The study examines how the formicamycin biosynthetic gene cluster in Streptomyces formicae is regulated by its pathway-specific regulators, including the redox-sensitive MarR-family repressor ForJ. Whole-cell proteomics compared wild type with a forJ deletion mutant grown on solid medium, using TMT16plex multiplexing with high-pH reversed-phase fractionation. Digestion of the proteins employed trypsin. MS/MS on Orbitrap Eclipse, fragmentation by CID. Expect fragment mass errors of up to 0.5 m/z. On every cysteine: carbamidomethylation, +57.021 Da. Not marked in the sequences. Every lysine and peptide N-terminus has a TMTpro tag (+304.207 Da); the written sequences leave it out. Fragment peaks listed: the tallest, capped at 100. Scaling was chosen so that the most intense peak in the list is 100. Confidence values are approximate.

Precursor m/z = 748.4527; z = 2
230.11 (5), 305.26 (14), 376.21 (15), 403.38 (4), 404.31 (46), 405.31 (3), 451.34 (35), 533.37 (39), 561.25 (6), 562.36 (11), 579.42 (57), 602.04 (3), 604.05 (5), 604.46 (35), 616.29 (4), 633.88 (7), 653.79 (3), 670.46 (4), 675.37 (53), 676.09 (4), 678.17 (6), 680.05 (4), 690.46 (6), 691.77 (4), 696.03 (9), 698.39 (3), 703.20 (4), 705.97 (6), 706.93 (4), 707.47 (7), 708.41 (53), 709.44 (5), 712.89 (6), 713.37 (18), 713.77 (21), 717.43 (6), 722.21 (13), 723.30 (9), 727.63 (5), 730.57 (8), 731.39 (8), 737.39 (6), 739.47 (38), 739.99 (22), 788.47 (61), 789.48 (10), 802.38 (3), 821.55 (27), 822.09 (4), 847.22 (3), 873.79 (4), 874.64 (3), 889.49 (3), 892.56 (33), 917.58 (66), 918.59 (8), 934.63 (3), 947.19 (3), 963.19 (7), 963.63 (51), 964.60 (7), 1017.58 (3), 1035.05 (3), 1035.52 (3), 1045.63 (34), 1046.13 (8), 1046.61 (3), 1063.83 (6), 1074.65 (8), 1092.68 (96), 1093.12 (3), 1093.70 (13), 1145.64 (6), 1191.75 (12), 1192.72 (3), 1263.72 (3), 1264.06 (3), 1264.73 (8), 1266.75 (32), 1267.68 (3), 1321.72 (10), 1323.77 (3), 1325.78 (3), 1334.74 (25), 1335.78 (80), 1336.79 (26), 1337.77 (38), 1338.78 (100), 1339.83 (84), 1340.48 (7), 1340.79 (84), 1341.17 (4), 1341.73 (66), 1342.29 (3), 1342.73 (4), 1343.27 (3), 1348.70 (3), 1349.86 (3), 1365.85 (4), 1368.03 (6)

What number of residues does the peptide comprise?
The peptide has 8 residues.

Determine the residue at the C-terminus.
K, that is, lysine.

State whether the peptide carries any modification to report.
None to report.

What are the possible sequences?
VEAALEQK, almost certain, 99%

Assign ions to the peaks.
a(1) = 376.21; b(1) = 404.31; b(1) isotope = 405.31; y(1) = 451.34; b(2) = 533.37; y(2)-NH3 = 562.36; y(2) = 579.42; b(3) = 604.46; b(4) = 675.37; y(3)-H2O = 690.46; y(3) = 708.41; y(3) isotope = 709.44; p-H2O²⁺ = 739.47; b(5) = 788.47; b(5) isotope = 789.48; y(4) = 821.55; y(5) = 892.56; b(6) = 917.58; b(6) isotope = 918.59; y(6) = 963.63; y(6) isotope = 964.60; a(7) = 1017.58; b(7) = 1045.63; y(7)-H2O = 1074.65; y(7) = 1092.68

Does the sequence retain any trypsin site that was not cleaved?
The peptide contains none.

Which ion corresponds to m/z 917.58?
The signal at m/z 917.58 corresponds to b(6), namely the first 6 residues (VEAALE), charge 1+.